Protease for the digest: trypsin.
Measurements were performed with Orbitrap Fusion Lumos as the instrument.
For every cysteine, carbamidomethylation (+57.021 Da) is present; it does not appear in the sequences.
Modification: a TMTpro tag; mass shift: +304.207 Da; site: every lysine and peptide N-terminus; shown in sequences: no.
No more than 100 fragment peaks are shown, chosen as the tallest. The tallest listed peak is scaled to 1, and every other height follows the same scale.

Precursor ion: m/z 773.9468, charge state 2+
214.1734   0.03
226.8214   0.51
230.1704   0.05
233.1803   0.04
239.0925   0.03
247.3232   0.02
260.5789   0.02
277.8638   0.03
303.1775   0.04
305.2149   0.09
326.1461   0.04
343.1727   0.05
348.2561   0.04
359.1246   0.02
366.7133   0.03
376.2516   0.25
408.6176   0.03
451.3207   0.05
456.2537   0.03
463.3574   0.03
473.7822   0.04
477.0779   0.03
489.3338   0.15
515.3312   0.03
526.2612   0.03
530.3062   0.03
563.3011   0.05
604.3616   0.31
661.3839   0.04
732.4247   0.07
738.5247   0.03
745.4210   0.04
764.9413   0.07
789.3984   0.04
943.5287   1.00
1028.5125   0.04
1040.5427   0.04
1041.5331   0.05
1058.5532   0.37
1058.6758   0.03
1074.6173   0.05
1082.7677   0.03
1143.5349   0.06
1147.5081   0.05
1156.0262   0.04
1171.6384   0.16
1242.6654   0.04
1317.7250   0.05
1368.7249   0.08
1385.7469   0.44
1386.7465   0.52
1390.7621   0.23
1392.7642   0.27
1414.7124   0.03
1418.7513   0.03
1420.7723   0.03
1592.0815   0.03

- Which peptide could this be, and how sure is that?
  - AIN[+0.9840]GALTAGLGQR, high

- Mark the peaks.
  - y10, 943.53
- y11, 1058.55
- b3, 604.36
- b1, 376.25
- y12, 1171.64
- b2, 489.33
- tag ion, 305.21
- parent-H2O 2+, 764.94
- b5, 732.42
- y3-NH3, 343.17
- y11-NH3, 1041.53
- b9, 1074.62
- y11-H2O, 1040.54
- y2, 303.18
- a1, 348.26
- b4, 661.38
- y4-NH3, 456.25
- y5, 530.31

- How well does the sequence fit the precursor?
  m/z (calc) = 773.9472; error = -0.6 ppm.